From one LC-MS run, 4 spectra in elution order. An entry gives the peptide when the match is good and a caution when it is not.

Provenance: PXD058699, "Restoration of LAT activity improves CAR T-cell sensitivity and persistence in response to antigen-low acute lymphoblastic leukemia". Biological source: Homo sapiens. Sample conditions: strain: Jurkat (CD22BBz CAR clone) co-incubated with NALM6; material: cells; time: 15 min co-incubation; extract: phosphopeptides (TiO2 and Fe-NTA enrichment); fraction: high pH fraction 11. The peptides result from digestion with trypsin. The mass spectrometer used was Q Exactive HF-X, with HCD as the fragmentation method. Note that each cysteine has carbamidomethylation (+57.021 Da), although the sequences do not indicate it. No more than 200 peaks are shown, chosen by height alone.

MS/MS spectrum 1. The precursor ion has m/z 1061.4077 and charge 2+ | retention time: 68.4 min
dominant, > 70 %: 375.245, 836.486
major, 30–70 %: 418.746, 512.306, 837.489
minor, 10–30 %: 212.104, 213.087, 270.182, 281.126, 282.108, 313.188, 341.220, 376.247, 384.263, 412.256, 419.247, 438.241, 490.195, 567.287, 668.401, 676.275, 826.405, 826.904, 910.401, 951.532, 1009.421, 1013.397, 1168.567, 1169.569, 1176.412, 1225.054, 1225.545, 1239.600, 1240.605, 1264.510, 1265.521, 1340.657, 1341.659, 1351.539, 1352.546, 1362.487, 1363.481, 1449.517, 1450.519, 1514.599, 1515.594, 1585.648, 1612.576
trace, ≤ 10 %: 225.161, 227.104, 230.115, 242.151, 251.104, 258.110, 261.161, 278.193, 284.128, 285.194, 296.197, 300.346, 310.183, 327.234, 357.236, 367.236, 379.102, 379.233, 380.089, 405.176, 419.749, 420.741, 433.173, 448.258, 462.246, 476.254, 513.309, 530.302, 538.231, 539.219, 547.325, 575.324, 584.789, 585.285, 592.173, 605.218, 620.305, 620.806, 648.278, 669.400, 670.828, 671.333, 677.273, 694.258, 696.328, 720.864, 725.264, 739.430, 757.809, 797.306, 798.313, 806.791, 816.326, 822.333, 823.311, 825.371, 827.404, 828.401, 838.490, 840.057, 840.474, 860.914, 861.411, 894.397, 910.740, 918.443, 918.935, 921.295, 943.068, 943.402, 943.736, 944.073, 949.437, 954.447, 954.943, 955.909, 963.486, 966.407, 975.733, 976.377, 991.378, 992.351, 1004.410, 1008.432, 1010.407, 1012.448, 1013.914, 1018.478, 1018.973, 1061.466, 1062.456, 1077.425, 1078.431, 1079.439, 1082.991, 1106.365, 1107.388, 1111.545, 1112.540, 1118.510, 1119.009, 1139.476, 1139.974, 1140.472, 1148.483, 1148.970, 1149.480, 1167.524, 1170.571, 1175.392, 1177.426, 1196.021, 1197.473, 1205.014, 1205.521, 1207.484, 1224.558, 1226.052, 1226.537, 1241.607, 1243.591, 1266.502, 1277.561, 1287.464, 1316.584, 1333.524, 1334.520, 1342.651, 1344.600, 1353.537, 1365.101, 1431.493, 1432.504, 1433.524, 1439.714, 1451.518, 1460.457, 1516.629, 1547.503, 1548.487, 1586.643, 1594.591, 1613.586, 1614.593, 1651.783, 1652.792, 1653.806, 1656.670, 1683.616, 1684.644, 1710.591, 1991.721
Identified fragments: [(310.18, "y2"), (438.24, "y3"), (567.29, "y4"), (696.33, "y5"), (825.37, "y6"), (1107.39, "y8"), (1460.46, "y11"), (1547.50, "y12"), (270.18, "b3"), (341.22, "b4"), (412.26, "b5"), (575.32, "b6"), (894.40, "y7-H3PO4"), (1009.42, "y8-H3PO4"), (1176.41, "y9-H3PO4"), (1362.49, "y11-H3PO4"), (1449.52, "y12-H3PO4"), (725.26, "y12-H3PO4^2"), (1612.58, "y13-H3PO4"), (806.79, "y13-H3PO4^2"), (1683.62, "y14-H3PO4"), (384.26, "a5"), (547.33, "a6"), (242.15, "int(VAA)"), (1363.48, "y11-H3PO4+i"), (1450.52, "y12-H3PO4+i"), (1451.52, "y12-H3PO4+2i"), (1613.59, "y13-H3PO4+i"), (1614.59, "y13-H3PO4+2i")]
Peptide candidates: {"GLVAAYSGES[+79.9663]DS[+79.9663]EEEQER[+6.0201]": "99%"}
Modified residues: phosphorylation on S10, phosphorylation on S12 and a heavy SILAC label on R18; Organism: Homo sapiens; Neutral mass: 2120.801 Da

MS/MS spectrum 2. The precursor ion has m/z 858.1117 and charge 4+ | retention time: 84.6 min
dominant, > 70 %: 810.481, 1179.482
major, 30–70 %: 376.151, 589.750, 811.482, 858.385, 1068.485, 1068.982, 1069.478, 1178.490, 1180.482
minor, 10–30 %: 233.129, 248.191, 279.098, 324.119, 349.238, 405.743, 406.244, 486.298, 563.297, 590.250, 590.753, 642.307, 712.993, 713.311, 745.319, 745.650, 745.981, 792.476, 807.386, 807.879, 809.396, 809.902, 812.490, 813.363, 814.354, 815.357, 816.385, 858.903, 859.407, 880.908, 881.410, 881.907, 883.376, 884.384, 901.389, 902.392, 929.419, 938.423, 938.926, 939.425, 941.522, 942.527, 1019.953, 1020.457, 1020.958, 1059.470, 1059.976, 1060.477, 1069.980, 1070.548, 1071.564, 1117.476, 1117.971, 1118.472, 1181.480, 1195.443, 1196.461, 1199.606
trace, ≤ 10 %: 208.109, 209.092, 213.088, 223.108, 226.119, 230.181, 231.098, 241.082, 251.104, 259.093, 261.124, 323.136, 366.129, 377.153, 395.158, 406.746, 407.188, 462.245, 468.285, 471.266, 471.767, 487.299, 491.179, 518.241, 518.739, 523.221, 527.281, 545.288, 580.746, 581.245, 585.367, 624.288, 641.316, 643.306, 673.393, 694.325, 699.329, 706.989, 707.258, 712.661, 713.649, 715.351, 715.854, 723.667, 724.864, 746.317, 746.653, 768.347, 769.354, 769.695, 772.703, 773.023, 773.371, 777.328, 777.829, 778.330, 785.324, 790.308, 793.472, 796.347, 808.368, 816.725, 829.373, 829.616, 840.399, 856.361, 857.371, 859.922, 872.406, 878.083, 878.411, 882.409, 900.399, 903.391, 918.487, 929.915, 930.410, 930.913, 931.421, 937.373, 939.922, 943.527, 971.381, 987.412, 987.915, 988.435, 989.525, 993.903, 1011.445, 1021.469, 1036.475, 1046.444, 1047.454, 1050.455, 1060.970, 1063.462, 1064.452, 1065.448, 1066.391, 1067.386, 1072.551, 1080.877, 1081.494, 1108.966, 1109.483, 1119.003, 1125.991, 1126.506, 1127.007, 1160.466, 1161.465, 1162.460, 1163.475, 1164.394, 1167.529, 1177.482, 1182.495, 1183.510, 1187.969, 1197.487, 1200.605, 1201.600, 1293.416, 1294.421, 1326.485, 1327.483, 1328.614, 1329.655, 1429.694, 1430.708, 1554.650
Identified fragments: [(248.19, "y2"), (349.24, "y3"), (486.30, "y4"), (585.37, "y5"), (810.48, "y7"), (405.74, "y7^2"), (941.52, "y8"), (471.27, "y8^2"), (1199.61, "y10"), (1429.69, "y12"), (715.35, "y12^2"), (856.36, "y14^2"), (987.41, "y16^2"), (1117.48, "y18^2"), (745.32, "y18^3"), (226.12, "b2"), (230.18, "y2-H2O"), (468.29, "y4-H2O"), (792.48, "y7-H2O"), (807.39, "y14-H3PO4^2"), (880.91, "y15-H3PO4^2"), (938.42, "y16-H3PO4^2"), (1019.95, "y17-H3PO4^2"), (1068.49, "y18-H3PO4^2"), (1108.97, "y18-NH3^2"), (1125.99, "y19-H3PO4^2"), (208.11, "b2-H2O"), (209.09, "b2-NH3"), (323.14, "b3-H2O"), (324.12, "b3-NH3"), (395.16, "b4-NH3"), (527.28, "b5-NH3"), (641.32, "b6-H2O"), (642.31, "b6-NH3"), (699.33, "b7-NH3"), (813.36, "b8-H2O"), (814.35, "b8-NH3"), (407.19, "b8-H2O^2"), (900.40, "b9-H2O"), (901.39, "b9-NH3"), (1063.46, "b10-H2O"), (1064.45, "b10-NH3"), (1178.49, "b11-H2O"), (1179.48, "b11-NH3"), (589.75, "b11-H2O^2"), (777.33, "b14-H2O^2"), (213.09, "int(PD)"), (223.11, "int(SY-CO)"), (231.10, "int(TE)"), (233.13, "int(PY-CO)"), (241.08, "int(EE-H2O)"), (251.10, "int(SY)"), (259.09, "int(EE)"), (261.12, "int(PY)"), (279.10, "int(YD)"), (366.13, "int(DSY)"), (376.15, "int(YDP)"), (462.25, "int(PQVH)"), (491.18, "int(DPYD)"), (523.22, "int(PYDF)"), (563.30, "int(PQVHT)"), (377.15, "int(YDP)+i"), (406.24, "y7^2+i"), (406.75, "y7^2+2i"), (471.77, "y8^2+i"), (487.30, "y4+i"), (590.25, "b11-H2O^2+i"), (590.75, "b11-H2O^2+2i"), (643.31, "b6-NH3+i"), (715.85, "y12^2+i"), (745.65, "y18^3+i"), (745.98, "y18^3+2i"), (746.32, "y18^3+3i"), (777.83, "b14-H2O^2+i"), (778.33, "b14-H2O^2+2i"), (793.47, "y7-H2O+i"), (811.48, "y7+i"), (812.49, "y7+2i"), (815.36, "b8-NH3+i"), (881.41, "y15-H3PO4^2+i"), (881.91, "y15-H3PO4^2+2i"), (882.41, "y15-H3PO4^2+3i"), (902.39, "b9-NH3+i"), (903.39, "b9-NH3+2i"), (938.93, "y16-H3PO4^2+i"), (939.43, "y16-H3PO4^2+2i"), (939.92, "y16-H3PO4^2+3i"), (942.53, "y8+i"), (943.53, "y8+2i"), (987.92, "y16^2+i"), (1020.46, "y17-H3PO4^2+i"), (1020.96, "y17-H3PO4^2+2i"), (1065.45, "b10-NH3+i"), (1068.98, "y18-H3PO4^2+i"), (1069.48, "y18-H3PO4^2+2i"), (1069.98, "y18-H3PO4^2+3i"), (1117.97, "y18^2+i"), (1118.47, "y18^2+2i"), (1180.48, "b11-NH3+i"), (1181.48, "b11-NH3+2i"), (1200.61, "y10+i"), (1201.60, "y10+2i"), (1430.71, "y12+i")]
Peptide candidates: {"QPDAK[+4.0251]DGDSYDPYDFS[+79.9663]DTEEEMPQVHTPK[+4.0251]": "95%", "QPDAK[+4.0251]DGDSYDPYDFSDT[+79.9663]EEEMPQVHTPK[+4.0251]": "5%"}
Modified residues: a SILAC label on K5, phosphorylation on S16 and a SILAC label on K29; Organism: Homo sapiens; Neutral mass: 3428.418 Da

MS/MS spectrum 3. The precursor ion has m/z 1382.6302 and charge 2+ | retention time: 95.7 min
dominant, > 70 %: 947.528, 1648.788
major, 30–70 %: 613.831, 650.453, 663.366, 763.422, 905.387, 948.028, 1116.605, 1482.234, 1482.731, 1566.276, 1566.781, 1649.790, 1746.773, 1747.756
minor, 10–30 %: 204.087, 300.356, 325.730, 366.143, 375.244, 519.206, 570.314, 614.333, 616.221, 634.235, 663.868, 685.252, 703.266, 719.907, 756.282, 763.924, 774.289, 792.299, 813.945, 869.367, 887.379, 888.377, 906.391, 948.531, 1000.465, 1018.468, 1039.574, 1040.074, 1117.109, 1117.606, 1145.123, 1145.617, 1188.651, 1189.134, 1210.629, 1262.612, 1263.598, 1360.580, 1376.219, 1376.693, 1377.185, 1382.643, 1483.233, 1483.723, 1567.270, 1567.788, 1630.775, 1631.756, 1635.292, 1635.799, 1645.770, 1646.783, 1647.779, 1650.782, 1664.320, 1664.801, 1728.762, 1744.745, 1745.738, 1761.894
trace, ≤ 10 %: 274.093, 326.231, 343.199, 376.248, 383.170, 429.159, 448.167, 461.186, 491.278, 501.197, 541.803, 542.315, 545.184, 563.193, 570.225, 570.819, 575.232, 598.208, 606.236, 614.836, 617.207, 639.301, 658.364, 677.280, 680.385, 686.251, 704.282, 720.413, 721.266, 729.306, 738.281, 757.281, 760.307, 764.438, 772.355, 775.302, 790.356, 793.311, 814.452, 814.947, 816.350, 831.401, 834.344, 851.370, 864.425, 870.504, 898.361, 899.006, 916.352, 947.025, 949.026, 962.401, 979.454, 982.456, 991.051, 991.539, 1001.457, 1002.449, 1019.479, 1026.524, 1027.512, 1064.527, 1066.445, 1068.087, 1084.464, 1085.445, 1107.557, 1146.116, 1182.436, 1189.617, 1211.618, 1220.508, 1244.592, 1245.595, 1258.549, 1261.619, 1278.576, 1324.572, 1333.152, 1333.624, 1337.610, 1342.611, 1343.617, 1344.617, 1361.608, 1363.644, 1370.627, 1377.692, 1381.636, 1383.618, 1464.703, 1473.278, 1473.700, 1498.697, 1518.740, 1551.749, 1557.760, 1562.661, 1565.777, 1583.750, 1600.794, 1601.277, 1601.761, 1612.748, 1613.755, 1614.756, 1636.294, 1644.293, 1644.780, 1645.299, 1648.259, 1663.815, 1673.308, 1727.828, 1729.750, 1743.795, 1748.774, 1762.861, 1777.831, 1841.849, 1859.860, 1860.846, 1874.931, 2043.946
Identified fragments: [(962.40, "y8"), (1360.58, "y12"), (1562.66, "y14"), (1746.77, "y16"), (1859.86, "y17"), (2043.95, "y19"), (563.19, "b6"), (634.24, "b7"), (721.27, "b8"), (792.30, "b9"), (905.39, "b10"), (1018.47, "b11"), (864.43, "y8-H3PO4"), (979.45, "y9-H3PO4"), (1262.61, "y12-H3PO4"), (1363.64, "y13-H3PO4"), (1464.70, "y14-H3PO4"), (1551.75, "y15-H3PO4"), (816.35, "y15-H2O^2"), (1648.79, "y16-H3PO4"), (1728.76, "y16-H2O"), (1761.89, "y17-H3PO4"), (1841.85, "y17-H2O"), (1874.93, "y18-H3PO4"), (545.18, "b6-H2O"), (616.22, "b7-H2O"), (703.27, "b8-H2O"), (774.29, "b9-H2O"), (887.38, "b10-H2O"), (1000.47, "b11-H2O"), (606.24, "a7"), (1333.62, "precursor-H3PO4^2"), (343.20, "int(ASAI)"), (366.14, "int(S[+79.9663]VV)"), (888.38, "b10-H2O+i"), (906.39, "b10+i"), (1019.48, "b11+i"), (1649.79, "y16-H3PO4+i"), (1650.78, "y16-H3PO4+2i")]
Peptide candidates: {"DSGSDTASAIIPSTTPSVDSDDES[+79.9663]VVK[+4.0251]": "70%", "DSGSDTASAIIPSTTPSVDS[+79.9663]DDESVVK[+4.0251]": "15%"}
Organism: Homo sapiens; Neutral mass: 2763.246 Da

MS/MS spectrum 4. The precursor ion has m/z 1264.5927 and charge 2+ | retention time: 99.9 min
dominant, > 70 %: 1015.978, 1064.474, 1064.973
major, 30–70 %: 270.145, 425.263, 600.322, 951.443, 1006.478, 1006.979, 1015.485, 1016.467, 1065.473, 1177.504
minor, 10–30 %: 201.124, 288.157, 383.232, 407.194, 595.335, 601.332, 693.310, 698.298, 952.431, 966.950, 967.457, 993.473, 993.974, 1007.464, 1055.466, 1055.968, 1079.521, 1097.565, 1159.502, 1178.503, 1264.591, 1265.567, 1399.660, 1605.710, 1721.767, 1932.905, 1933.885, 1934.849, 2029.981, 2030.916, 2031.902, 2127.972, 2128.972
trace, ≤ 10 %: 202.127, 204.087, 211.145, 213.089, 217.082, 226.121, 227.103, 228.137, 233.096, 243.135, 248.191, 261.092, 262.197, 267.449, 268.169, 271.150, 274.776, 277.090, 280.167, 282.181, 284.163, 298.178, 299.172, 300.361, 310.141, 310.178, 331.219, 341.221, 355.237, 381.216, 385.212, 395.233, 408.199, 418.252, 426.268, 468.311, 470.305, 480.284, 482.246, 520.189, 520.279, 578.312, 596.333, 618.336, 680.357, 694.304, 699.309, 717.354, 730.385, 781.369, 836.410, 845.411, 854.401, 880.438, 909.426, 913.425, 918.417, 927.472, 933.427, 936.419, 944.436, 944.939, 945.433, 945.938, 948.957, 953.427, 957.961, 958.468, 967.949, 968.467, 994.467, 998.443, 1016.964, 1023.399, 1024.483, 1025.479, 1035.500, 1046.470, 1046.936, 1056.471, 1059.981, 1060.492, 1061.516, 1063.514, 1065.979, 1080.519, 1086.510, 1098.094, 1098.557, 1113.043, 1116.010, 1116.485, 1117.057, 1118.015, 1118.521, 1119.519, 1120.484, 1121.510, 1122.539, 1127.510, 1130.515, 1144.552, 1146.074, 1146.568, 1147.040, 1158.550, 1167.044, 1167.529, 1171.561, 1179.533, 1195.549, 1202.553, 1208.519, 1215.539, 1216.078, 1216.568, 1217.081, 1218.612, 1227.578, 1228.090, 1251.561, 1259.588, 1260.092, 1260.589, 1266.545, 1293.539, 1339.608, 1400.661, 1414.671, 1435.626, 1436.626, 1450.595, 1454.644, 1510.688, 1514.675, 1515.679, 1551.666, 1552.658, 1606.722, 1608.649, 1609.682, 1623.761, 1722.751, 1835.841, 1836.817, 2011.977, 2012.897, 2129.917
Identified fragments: [(425.26, "y3"), (693.31, "y5"), (1120.48, "y10"), (1177.50, "y11"), (1450.60, "y14"), (1551.67, "y15"), (1608.65, "y16"), (1721.77, "y17"), (1836.82, "y18"), (2030.92, "y20"), (2127.97, "y21"), (1064.47, "y21^2"), (201.12, "b2"), (288.16, "b3"), (595.34, "b6"), (1835.84, "b20"), (854.40, "y8-H3PO4"), (1079.52, "y11-H3PO4"), (1159.50, "y11-H2O"), (1510.69, "y16-H3PO4"), (1623.76, "y17-H3PO4"), (918.42, "y19-H3PO4^2"), (1932.91, "y20-H3PO4"), (2012.90, "y20-H2O"), (966.95, "y20-H3PO4^2"), (2029.98, "y21-H3PO4"), (1015.49, "y21-H3PO4^2"), (1055.47, "y21-H2O^2"), (270.15, "b3-H2O"), (383.23, "b4-H2O"), (480.28, "b5-H2O"), (1264.59, "precursor^2"), (211.15, "int(LP)"), (213.09, "int(PD)"), (217.08, "int(TD)"), (226.12, "int(GPA)"), (280.17, "int(SLP-H2O)"), (298.18, "int(SLP)"), (310.14, "int(PPD)"), (395.23, "int(SLPP)"), (407.19, "int(PPPD)"), (520.28, "int(PPPDL)"), (202.13, "b2+i"), (271.15, "b3-H2O+i"), (408.20, "int(PPPD)+i"), (426.27, "y3+i"), (596.33, "b6+i"), (967.46, "y20-H3PO4^2+i"), (1015.98, "y21-H3PO4^2+i"), (1055.97, "y21-H2O^2+i"), (1056.47, "y21-H2O^2+2i"), (1064.97, "y21^2+i"), (1065.47, "y21^2+2i"), (1065.98, "y21^2+3i"), (1080.52, "y11-H3PO4+i"), (1178.50, "y11+i"), (1552.66, "y15+i"), (2128.97, "y21+i")]
Peptide candidates: {"TVSLPPPDLGTGTDGPAGSDTS[+79.9663]PFR[+6.0201]": "90%", "TVSLPPPDLGTGTDGPAGSDT[+79.9663]SPFR[+6.0201]": "10%"}
Modified residues: phosphorylation on S22 and a heavy SILAC label on R25; Organism: Homo sapiens; Neutral mass: 2527.171 Da